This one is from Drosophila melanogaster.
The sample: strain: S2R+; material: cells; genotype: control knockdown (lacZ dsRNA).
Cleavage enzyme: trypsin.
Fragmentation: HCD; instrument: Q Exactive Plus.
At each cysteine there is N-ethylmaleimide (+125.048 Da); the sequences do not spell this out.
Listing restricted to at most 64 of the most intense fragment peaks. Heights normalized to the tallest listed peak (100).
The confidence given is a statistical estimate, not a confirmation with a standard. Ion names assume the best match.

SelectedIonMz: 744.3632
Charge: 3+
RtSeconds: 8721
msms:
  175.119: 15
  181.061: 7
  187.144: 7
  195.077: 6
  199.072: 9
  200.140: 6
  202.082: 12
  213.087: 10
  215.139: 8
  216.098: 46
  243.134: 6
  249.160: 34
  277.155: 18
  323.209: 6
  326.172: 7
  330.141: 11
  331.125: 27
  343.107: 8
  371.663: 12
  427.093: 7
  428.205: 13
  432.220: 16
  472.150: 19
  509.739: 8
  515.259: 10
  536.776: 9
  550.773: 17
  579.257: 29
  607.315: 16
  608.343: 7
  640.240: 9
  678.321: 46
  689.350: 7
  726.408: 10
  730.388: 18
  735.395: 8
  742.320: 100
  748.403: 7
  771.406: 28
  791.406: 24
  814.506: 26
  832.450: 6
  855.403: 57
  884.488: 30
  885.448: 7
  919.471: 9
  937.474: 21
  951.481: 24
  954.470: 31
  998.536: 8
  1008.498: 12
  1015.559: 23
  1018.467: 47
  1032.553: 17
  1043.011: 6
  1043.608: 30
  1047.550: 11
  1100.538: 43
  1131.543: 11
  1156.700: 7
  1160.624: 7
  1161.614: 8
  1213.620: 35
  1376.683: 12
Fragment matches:
- 742.320: y(5)
- 855.403: y(6)
- 1018.467: y(7)
- 678.321: y(5)-CH4SO
- 216.098: b(2)
- 1100.538: b(10)
- 1213.620: b(11)
- 249.160: internal YL-CO
- 954.470: y(7)-CH4SO
- 579.257: y(4)
- 791.406: y(6)-CH4SO
- 951.481: y(15)++
- 937.474: b(9)
- 277.155: internal YL
- 550.773: b(10)++
- 432.220: y(3)
- 607.315: b(11)++
- 428.205: y(6)++
- 1376.683: b(12)
- 371.663: y(5)++
- 1008.498: y(16)++
- 330.141: b(3)
- 1131.543: y(8)
- 515.259: y(4)-CH4SO
- 919.471: b(9)-H2O
- 199.072: b(2)-NH3
- 509.739: y(7)++
- 608.343: internal PPKDLG
- 323.209: internal PPK
- 1043.011: b(17)++
First choice: SQNPPKDLGYLYLYM[Oxidation]REQ (99%)
Modified residues: oxidation on M15; Molecular formula: C100H151N25O31S; Monoisotopic mass: 2230.0729 Da; Precursor error: -2.3 ppm; Backbone bonds with an ion: 10 of 17; Source protein: Ubiquitin carboxyl-terminal hydrolase (Usp5, Q9VZU7); Location: 810-827; Taxon: Drosophila melanogaster; Neutral mass: 2230.068 Da; Order not shown by the fragments: S1-Q2, P4-G9, R16-E17